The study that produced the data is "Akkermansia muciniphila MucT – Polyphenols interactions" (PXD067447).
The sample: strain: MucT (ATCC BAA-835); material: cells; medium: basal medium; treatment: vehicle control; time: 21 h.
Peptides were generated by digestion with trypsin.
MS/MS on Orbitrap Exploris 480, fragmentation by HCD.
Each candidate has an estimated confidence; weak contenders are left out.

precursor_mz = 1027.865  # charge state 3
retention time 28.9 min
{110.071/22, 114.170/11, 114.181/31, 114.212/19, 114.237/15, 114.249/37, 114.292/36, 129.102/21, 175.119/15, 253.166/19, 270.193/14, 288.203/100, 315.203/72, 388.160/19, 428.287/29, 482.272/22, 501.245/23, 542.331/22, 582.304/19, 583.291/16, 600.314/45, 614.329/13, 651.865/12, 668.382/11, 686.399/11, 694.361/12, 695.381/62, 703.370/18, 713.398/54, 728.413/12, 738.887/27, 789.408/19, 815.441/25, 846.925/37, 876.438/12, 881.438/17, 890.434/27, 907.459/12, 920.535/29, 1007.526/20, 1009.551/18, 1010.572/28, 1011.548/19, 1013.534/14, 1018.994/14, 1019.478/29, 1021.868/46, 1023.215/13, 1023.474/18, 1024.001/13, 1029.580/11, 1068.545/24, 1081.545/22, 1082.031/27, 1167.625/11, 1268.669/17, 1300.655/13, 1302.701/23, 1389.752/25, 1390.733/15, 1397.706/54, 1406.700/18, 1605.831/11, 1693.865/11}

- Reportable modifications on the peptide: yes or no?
  None to report.

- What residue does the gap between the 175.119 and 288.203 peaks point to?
  The observed gap, 113.084, agrees with the residue mass of leucine or isoleucine (L/I), 113.084.

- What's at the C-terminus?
  R, arginine.

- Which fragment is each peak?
  y1 = 175.119 | y2 = 288.203 | y8 = 920.535 | y12 = 1302.701 | y12^2 = 651.865 | y13 = 1389.752 | y13^2 = 695.381 | y15 = 1605.831 | y17^2 = 907.459 | y19^2 = 1007.526 | y25^2 = 1300.655 | y27^2 = 1406.700 | b2 = 270.193 | b4 = 482.272 | b10 = 1068.545 | b11 = 1167.625 | b12 = 1268.669 | b13^2 = 703.370 | b14^2 = 738.887 | b15^2 = 789.408 | b16^2 = 846.925 | b17^2 = 890.434 | b20^2 = 1024.001 | b21^2 = 1081.545 | b27^2 = 1397.706 | b2-NH3 = 253.166 | b13-H2O^2 = 694.361 | b17-H2O^2 = 881.438 | precursor-H2O^3 = 1021.868 | immonium H = 110.071

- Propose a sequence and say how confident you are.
  LRPDAAICIDVTHATDSPGLDKGKFGDIR (prob. 99%)

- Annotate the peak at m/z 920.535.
  Peak at m/z 920.535, assigned y8: the last 8 residues (KGKFGDIR), charge 1+.

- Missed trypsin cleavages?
  Cleavage did not occur after K22 and K24; the total is 2.

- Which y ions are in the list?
  y1, y2, y8, y12, y13, y15, y17, y19, y25 and y27.

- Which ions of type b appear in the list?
  b2, b4, b10, b11, b12, b13, b14, b15, b16, b17, b20, b21 and b27.